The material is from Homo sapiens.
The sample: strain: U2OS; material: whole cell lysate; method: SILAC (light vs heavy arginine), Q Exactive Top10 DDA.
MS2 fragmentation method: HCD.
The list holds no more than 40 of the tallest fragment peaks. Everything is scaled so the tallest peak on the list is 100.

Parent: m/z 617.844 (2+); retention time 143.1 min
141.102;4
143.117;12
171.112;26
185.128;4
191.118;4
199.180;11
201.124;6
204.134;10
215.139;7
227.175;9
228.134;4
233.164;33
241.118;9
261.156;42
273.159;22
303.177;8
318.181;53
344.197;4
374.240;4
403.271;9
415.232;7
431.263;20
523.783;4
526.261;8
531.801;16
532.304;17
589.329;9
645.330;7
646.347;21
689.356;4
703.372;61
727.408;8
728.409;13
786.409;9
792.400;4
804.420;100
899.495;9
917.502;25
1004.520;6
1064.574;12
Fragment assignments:
m/z 204.13: y2 +KG
m/z 261.16: y3 +G
m/z 374.24: y4 +L
m/z 917.50: y11
m/z 1064.57: y12 +F
m/z 171.11: b2 +VA
m/z 318.18: b3 +F
m/z 431.26: b4 +I
m/z 532.30: b5 +T
m/z 589.33: b6 +G
m/z 646.35: b7 +G
m/z 703.37: b8 +G
m/z 804.42: b9 +T
m/z 899.50: y11-H2O
m/z 523.78: y12-H2O²⁺
m/z 786.41: b9-H2O
m/z 143.12: a2
m/z 403.27: a4
m/z 215.14: int. IT
m/z 228.13: int. GLG
Putative peptide: VAFITGGGTGLGKG [0.99]
Formula: C55H91N15O17; Intensity explained: 71%; Cleavages seen: 11 of 13; Species: Homo sapiens